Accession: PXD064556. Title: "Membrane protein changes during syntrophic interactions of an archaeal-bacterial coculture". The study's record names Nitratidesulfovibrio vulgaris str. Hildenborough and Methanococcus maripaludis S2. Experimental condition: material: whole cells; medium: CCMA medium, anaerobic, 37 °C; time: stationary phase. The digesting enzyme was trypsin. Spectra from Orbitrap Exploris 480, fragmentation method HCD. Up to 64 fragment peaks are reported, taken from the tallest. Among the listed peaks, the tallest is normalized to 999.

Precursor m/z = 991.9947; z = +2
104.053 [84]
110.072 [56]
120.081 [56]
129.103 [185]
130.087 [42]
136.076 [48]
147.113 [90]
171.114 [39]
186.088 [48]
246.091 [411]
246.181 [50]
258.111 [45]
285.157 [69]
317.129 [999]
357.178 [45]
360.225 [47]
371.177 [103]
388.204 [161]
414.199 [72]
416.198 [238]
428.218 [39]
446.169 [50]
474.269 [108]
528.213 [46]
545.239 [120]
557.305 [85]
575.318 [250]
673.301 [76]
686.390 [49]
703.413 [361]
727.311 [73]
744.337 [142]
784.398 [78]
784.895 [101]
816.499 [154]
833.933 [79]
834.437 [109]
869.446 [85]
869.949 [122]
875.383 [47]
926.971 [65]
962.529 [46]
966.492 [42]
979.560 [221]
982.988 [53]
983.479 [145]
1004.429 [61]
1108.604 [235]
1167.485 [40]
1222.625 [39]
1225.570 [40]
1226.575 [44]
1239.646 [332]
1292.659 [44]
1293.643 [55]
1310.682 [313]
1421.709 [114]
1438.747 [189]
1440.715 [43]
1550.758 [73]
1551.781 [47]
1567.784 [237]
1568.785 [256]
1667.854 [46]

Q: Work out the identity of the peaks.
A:
147.113,y1 +K
246.181,y2 +V
360.225,y3 +N
474.269,y4 +N
575.318,y5 +T
703.413,y6 +K
816.499,y7 +I
979.560,y8 +Y
1108.604,y9 +E
1239.646,y10 +M
1310.682,y11 +A
1438.747,y12 +Q
1567.784,y13 +E
784.398,y13^2
833.933,y14^2 +V
869.446,y15^2 +A
246.091,b2 +MN
317.129,b3 +A
416.198,b4 +V
545.239,b5 +E
673.301,b6 +Q
744.337,b7 +A
875.383,b8 +M
1004.429,b9 +E
1167.485,b10 +Y
129.103,y1-H2O
130.087,y1-NH3
557.305,y5-H2O
686.390,y6-NH3
962.529,y8-NH3
1222.625,y10-NH3
1292.659,y11-H2O
1293.643,y11-NH3
1421.709,y12-NH3
1550.758,y13-NH3
528.213,b5-NH3
727.311,b7-NH3
388.204,a4
982.988,parent-H2O^2
983.479,parent-NH3^2
171.114,internal-AV
186.088,internal-NA
258.111,internal-EQ
285.157,internal-NAV
357.178,internal-VEQ
414.199,internal-NAVE
428.218,internal-AVEQ
104.053,imm(M)
136.076,imm(Y)
784.895,y13^2 M+1
834.437,y14^2 M+1
869.949,y15^2 M+1
1568.785,y13 M+1

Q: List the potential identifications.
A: MNAVEQAMEYIKTNNVK (0.99)

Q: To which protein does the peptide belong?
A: Glutamine synthetase (glnA, O59648, Methanococcus maripaludis), residues 1 to 17.